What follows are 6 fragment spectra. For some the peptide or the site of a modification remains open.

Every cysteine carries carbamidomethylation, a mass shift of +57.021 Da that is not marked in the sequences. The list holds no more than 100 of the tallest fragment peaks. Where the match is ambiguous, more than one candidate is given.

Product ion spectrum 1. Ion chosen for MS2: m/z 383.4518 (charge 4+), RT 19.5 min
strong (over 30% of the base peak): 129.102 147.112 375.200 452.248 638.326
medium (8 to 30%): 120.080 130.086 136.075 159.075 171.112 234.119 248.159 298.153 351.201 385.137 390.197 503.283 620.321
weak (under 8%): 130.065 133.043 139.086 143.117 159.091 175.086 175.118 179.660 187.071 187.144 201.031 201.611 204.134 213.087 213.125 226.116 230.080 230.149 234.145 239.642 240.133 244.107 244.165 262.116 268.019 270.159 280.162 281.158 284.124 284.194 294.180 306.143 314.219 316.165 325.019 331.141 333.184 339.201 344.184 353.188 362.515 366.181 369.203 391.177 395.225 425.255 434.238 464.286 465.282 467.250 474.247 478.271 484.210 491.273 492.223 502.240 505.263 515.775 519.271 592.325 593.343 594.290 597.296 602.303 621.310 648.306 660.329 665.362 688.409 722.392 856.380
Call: unidentified
Precursor neutral mass: 1529.778 Da

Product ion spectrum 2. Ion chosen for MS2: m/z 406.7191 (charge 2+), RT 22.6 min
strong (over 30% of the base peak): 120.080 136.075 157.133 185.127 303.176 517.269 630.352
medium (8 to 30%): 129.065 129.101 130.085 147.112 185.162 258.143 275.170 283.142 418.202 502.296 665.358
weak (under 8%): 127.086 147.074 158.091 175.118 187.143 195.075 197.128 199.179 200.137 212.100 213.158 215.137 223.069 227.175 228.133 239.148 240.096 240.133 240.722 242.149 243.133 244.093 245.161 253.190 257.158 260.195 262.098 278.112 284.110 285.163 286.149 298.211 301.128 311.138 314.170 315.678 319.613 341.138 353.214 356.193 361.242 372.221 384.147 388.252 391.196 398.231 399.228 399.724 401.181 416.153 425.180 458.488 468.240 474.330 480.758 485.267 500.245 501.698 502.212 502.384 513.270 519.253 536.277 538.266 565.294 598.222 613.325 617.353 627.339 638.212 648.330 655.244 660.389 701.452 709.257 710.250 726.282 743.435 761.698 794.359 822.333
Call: no reliable match
Precursor neutral mass: 811.424 Da

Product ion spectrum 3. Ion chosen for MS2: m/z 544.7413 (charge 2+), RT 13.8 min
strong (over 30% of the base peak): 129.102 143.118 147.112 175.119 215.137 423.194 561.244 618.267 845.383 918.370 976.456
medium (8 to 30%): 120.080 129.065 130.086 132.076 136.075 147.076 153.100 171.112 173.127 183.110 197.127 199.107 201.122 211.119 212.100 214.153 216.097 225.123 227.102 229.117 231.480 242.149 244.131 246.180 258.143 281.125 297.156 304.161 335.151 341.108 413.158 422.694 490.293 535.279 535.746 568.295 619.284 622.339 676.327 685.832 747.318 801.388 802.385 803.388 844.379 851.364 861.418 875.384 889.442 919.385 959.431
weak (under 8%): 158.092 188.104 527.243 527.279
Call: GLGNEGPECR
Probability: 85%
Monoisotopic mass: 1087.4717 Da | Precursor neutral mass: 1087.468 Da
Fragment ions:
- y1, 175.119
- y2, 335.151
- y4, 561.244
- y5, 618.267
- y6, 747.318
- y8, 918.370
- b2, 171.112
- y1-NH3, 158.092
- b2-H2O, 153.100
- a2, 143.118

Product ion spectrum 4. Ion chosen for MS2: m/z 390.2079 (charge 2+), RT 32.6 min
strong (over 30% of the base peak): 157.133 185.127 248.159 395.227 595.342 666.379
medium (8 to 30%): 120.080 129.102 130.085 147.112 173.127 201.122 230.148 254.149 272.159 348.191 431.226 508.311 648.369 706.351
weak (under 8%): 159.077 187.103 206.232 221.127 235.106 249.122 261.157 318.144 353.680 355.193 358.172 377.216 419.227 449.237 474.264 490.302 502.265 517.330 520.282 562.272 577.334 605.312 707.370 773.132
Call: unassigned
Precursor neutral mass: 778.401 Da

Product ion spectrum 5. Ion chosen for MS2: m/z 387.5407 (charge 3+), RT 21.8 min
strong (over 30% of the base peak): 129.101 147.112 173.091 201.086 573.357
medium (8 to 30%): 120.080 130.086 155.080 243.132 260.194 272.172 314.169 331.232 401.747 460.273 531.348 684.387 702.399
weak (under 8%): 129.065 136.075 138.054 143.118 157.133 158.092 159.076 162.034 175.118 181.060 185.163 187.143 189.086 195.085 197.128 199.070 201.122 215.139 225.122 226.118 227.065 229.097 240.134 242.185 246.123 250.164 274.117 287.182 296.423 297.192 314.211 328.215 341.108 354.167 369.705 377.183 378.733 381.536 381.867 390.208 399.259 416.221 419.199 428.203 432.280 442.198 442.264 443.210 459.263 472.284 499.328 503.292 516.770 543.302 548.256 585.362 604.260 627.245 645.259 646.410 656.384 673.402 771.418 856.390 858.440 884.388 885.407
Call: QDDFRPAAIK
Probability: 99%
Monoisotopic mass: 1159.5986 Da | Precursor neutral mass: 1159.600 Da
Fragment ions:
- y1, 147.112
- y2, 260.194
- y3, 331.232
- y5, 499.328
- y5²⁺, 250.164
- y6²⁺, 328.215
- y7²⁺, 401.747
- y8²⁺, 459.263
- y9²⁺, 516.770
- y1-H2O, 129.101
- y1-NH3, 130.086
- y2-H2O, 242.185
- y3-NH3, 314.211
- b2-NH3, 227.065
- b3-H2O, 341.108
- b5-NH3, 645.259
- b8-NH3, 884.388
- b8-H2O²⁺, 442.198
- prec-H2O³⁺, 381.536
- prec-NH3³⁺, 381.867
- internal-PAA, 240.134
- internal-DFR, 419.199
- imm(F), 120.080

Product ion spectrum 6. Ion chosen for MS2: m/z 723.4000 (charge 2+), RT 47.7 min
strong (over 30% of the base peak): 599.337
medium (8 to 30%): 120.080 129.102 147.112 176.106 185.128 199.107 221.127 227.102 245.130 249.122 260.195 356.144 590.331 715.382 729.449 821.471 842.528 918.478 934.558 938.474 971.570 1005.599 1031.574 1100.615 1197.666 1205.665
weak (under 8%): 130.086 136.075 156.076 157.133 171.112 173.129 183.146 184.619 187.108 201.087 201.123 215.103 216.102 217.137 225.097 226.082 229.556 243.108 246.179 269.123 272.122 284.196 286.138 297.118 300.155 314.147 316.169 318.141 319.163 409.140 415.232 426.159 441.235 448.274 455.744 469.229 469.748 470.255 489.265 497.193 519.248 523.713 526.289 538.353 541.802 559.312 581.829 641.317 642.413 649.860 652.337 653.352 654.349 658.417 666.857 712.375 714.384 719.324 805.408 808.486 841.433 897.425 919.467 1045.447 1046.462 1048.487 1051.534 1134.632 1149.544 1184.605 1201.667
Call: MLAVLIDNQSLTK
Probability: 75%
Precursor neutral mass: 1444.785 Da
Fragment ions:
- y1, 147.112
- y4, 448.274
- y7, 805.408
- y8, 918.478
- y9, 1031.574
- y11, 1201.667
- b2, 245.130
- b3, 316.169
- b4, 415.232
- y1-H2O, 129.102
- y1-NH3, 130.086
- y5-NH3, 559.312
- a2, 217.137
- prec-H2O²⁺, 714.384

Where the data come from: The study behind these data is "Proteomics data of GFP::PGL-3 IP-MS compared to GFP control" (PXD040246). The material is from Caenorhabditis elegans. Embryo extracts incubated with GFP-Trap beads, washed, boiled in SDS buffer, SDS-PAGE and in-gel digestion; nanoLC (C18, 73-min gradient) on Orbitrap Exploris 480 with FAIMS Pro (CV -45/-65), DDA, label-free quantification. The sample: material: embryos; treatment: heat stress (26 °C); extract: GFP-Trap immunoprecipitation. Protease for the digest: trypsin. Fragmentation: HCD; instrument: Orbitrap Exploris 480.